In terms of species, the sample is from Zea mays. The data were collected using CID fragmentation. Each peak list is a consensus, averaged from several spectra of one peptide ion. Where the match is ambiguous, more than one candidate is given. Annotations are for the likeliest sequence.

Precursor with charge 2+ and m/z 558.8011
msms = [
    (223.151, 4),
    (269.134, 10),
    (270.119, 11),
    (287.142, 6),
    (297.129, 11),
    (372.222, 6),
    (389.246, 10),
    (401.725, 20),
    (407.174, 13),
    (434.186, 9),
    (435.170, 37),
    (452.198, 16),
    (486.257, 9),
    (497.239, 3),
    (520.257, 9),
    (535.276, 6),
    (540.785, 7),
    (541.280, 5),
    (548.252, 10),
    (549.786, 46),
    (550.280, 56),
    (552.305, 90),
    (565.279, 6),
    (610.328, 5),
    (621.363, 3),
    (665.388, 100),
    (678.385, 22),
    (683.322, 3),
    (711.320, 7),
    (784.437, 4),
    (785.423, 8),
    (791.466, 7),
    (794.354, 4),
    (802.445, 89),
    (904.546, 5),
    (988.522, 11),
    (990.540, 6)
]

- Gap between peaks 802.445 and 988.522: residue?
  The separation is 186.077, consistent with tryptophan (W) at residue mass 186.079.

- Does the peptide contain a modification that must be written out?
  The answer is no.

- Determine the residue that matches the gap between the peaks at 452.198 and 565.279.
  That is a gap of 113.081, so it matches leucine or isoleucine (L/I) (residue mass 113.084).

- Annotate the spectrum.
  297.129	b2-H2O
372.222	y3-NH3
389.246	y3
401.725	y6++
434.186	b3-H2O
435.170	b3-NH3
452.198	b3
535.276	y4-NH3
548.252	b4-NH3
549.786	parent-H2O++
550.280	parent-NH3++
552.305	y4
565.279	b4
665.388	y5
711.320	b5-NH3
784.437	y6-H2O
785.423	y6-NH3
802.445	y6
988.522	y7

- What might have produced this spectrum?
  QWHIYTLR (0.99)

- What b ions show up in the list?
  b3 and b4.

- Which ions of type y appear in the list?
  y3, y4, y5, y6 and y7.

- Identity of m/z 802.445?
  The ion y6 gives the peak at m/z 802.445; it corresponds to the last 6 residues (HIYTLR), charge 1+.